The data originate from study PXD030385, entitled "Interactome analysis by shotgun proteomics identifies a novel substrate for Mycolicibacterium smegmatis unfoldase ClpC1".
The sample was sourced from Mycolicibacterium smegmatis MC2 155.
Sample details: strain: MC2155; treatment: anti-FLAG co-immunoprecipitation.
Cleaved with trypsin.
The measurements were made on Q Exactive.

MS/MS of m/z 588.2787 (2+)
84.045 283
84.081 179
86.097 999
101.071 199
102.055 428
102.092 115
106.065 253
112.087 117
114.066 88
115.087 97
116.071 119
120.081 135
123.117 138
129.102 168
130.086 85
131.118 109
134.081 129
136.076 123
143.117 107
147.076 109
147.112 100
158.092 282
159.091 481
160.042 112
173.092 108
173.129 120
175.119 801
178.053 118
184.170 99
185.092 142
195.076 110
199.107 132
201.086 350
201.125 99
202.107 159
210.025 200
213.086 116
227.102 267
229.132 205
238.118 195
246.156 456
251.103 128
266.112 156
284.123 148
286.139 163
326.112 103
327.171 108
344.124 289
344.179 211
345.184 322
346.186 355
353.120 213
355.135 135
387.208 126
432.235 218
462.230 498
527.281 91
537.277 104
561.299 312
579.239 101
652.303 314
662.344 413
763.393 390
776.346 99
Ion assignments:
  84.045 a1
  101.071 immonium Q
  102.055 immonium E
  112.087 immonium R-17
  158.092 y1-17
  175.119 y1
  185.092 a2
  195.076 b2-18
  213.086 b2
  229.132 y2-17
  246.156 y2
  266.112 b3-18
  284.123 b3
  462.230 y4
  561.299 y5
  662.344 y6
  763.393 y7
Candidates:
* [-17.0265]-QTAETTVSEAR (very strong)
Elemental formula: C47H78N14O21 | Intensity explained: 37% | From protein: Cell wall synthesis protein Wag31 (wag31, A0R006) | Residues: 155-165 | Organism: Mycolicibacterium smegmatis | Precursor neutral mass: 1174.543 Da | Order taken from the database: Q1-T2, S8-E9